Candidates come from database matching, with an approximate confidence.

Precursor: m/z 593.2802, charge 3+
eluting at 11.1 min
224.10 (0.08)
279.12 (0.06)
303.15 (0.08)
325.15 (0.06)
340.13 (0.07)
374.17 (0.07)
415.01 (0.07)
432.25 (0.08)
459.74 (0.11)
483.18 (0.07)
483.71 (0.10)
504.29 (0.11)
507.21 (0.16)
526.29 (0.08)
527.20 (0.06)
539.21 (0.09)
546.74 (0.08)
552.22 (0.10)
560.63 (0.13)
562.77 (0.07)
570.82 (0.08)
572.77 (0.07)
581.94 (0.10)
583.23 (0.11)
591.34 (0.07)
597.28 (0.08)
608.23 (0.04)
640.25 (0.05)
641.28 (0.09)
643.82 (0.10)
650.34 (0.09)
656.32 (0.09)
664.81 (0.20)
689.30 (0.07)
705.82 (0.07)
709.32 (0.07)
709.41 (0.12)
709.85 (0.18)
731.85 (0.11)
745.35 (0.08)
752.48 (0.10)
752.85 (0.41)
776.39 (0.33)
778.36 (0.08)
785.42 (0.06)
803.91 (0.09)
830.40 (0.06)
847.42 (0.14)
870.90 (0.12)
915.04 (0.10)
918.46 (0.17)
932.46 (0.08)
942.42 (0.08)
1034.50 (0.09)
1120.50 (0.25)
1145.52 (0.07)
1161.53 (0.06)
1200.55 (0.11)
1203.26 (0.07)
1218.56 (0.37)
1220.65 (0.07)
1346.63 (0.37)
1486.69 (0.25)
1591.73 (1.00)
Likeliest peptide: SVSSAQGQDAAQSEEKR
Match confidence: secure, 99%
Mods: none | Elemental formula: C69H116N24O31 | Calculated monoisotopic mass: 1776.8238 Da | Precursor mass error: -2.8 ppm | Matched intensity: 48% | Precursor neutral mass: 1776.819 Da
Labelled peaks: 374.17: internal-SSAQ | 432.25: y3 | 459.74: y8++ | 572.77: y10-NH3++ | 664.81: y12-H2O++ | 745.35: b8 | 752.85: y14++ | 776.39: y6 | 830.40: y7-NH3 | 847.42: y7 | 918.46: y8 | 1161.53: y10 | 1200.55: y11-H2O | 1218.56: y11 | 1346.63: y12 | 1486.69: y14-H2O | 1591.73: y15

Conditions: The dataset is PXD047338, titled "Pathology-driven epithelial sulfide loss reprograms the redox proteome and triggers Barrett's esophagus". Sample from Homo sapiens. Sample conditions: material: esophageal biopsy. The digestion used trypsin. Spectra were acquired on timsTOF Pro 2.